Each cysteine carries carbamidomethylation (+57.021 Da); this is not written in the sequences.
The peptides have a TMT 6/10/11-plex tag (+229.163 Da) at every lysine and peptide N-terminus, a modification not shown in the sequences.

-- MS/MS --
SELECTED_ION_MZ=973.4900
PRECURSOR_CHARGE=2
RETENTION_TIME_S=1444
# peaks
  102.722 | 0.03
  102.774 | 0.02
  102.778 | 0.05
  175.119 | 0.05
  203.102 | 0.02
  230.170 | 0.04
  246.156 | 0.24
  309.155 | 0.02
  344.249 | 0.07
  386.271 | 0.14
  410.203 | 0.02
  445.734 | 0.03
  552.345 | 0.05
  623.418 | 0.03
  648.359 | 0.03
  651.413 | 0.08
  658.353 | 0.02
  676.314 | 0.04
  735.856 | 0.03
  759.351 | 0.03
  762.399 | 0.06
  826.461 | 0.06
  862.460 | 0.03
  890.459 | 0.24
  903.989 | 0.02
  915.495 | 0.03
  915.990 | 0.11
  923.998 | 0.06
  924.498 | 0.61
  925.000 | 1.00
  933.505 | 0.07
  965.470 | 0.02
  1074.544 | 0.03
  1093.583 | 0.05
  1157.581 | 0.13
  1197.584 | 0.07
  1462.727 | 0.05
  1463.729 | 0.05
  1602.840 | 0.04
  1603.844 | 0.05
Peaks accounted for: 175.119 y1 +R; 246.156 y2 +A; 658.353 y6; 1197.584 y11; 386.271 b1 +R; 1462.727 y14-H3PO4; 552.345 b3-H3PO4; 651.413 b4-H3PO4; 1602.840 b13-H3PO4; 924.498 prec-H3PO4^2; 230.170 cleaved tag; 925.000 prec-H3PO4^2+i; 1463.729 y14-H3PO4+i; 1603.844 b13-H3PO4+i
First choice: RPS(ph)VPNEAQPISDAR
Assignment confidence: 0.90
Monoisotopic mass: 1944.9621 Da
Intensity explained: 65%
Measured neutral mass: 1944.965 Da
Residues the ladder does not order: P2-V4, P5-Q9, P10-D13

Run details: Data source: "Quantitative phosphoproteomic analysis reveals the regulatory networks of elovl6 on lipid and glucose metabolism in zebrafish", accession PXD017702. The specimen is from Danio rerio. Experimental condition: material: liver; extract: IMAC phosphopeptide enrichment; tmt mix: wild type and elovl6 knockout livers. The proteins had been digested by trypsin. The mass spectrometer used was Q Exactive Plus, with HCD as the fragmentation method.